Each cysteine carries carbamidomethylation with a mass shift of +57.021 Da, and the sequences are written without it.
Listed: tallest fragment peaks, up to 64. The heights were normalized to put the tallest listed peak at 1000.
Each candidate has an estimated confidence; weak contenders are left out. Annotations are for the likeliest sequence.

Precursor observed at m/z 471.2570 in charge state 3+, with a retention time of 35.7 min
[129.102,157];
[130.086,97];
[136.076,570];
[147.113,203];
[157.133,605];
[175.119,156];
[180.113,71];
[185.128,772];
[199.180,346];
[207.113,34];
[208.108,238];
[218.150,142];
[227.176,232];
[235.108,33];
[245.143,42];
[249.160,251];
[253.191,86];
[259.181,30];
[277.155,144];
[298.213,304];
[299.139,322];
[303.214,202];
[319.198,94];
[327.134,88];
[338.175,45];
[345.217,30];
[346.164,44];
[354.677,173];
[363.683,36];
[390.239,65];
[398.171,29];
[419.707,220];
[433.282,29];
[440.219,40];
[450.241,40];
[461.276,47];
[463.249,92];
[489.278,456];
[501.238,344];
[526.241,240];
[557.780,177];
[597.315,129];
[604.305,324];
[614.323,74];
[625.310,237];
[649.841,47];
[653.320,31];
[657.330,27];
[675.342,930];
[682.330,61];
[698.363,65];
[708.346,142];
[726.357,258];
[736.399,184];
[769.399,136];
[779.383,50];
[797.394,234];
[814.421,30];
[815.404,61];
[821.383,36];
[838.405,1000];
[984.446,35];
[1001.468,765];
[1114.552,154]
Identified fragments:
y1: 175.119
y2: 303.214
y4: 489.278
y4++: 245.143
y5: 604.305
y6: 675.342
y6++: 338.175
y7: 838.405
y7++: 419.707
y8: 1001.468
y8++: 501.238
y9: 1114.552
y9++: 557.780
y10++: 614.323
y11++: 649.841
b2: 185.128
b3: 298.213
y6-H2O: 657.330
y7-NH3: 821.383
y8-NH3: 984.446
a2: 157.133
int LL-CO: 199.180
int YA-CO: 207.113
int LL: 227.176
int YA: 235.108
int LY-CO: 249.160
int LY: 277.155
int YY-CO: 299.139
int YY: 327.134
int LLY: 390.239
int YYA: 398.171
int LYY: 440.219
int ALLY: 461.276
imm Y: 136.076
Hits:
- IALLYYADGEKR, probability 99%
Molecular formula: C65H102N16O19; Precursor mass error: -1.1 ppm; Bonds covered: 10 of 11; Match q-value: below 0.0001; Protein match: Large ribosomal subunit protein uL2 (rplB, A0A0S3UJG9); Residues: 91-102; Species: Prevotella intermedia; Neutral mass: 1410.749 Da; Stretches of unproven order: G9-E10

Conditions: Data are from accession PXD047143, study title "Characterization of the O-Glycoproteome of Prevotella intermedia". Sampled organism(s): Prevotella intermedia ATCC 25611 = DSM 20706. Sample details: strain: ATCC 25611. Enzymatic digestion was performed using trypsin. Analysis was carried out on Orbitrap Fusion Lumos.